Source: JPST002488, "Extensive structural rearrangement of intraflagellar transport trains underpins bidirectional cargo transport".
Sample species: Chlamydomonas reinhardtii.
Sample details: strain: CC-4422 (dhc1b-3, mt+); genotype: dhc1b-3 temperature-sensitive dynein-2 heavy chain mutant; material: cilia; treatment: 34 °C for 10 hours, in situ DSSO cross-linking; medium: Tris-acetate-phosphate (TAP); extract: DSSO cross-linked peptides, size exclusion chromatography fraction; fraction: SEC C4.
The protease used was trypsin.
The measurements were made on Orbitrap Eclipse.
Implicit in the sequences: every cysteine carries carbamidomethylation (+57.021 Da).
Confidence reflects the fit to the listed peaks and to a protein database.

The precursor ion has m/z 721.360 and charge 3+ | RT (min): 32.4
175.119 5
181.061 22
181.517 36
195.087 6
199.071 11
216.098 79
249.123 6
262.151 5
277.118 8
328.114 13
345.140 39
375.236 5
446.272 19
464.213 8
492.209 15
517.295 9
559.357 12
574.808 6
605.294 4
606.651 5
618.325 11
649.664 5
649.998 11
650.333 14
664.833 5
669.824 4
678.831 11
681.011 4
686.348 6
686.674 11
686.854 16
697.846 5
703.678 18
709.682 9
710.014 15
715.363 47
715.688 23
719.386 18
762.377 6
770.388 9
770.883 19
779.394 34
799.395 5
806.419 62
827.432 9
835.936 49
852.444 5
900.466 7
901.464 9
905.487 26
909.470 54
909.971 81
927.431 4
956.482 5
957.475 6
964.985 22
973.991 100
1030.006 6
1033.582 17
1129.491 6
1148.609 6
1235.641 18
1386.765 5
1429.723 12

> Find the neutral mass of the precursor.
2161.058 Da, where the mass equals 3 times (m/z − 1.00728).

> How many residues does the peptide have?
It contains 19 residues.

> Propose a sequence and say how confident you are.
SQEFLQGHSDKVSCLALSR
Reliability: 0.99

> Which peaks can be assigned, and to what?
175.119 = y1; 195.087 = internal-GH; 199.071 = b2-NH3; 216.098 = b2; 249.123 = internal-EF-CO; 262.151 = y2; 277.118 = internal-EF; 328.114 = b3-NH3; 345.140 = b3; 375.236 = y3; 446.272 = y4; 464.213 = a4; 492.209 = b4; 517.295 = y9++; 559.357 = y5; 574.808 = y10++; 605.294 = b5; 606.651 = y16+++; 618.325 = y11++; 649.664 = y17+++; 649.998 = y17+++ iso1; 650.333 = y17+++ iso2; 669.824 = b12-H2O++; 678.831 = b12++; 686.854 = y12++; 715.363 = y13++; 715.688 = prec-NH3+++; 719.386 = y6; 770.388 = y14-H2O++; 770.883 = y14-NH3++; 779.394 = y14++; 806.419 = y7; 835.936 = y15++; 900.466 = y16-H2O++; 905.487 = y8; 909.470 = y16++; 909.971 = y16++ iso1; 927.431 = b8; 964.985 = y17-H2O++; 973.991 = y17++; 1033.582 = y9; 1129.491 = b10; 1148.609 = y10; 1235.641 = y11; 1429.723 = y13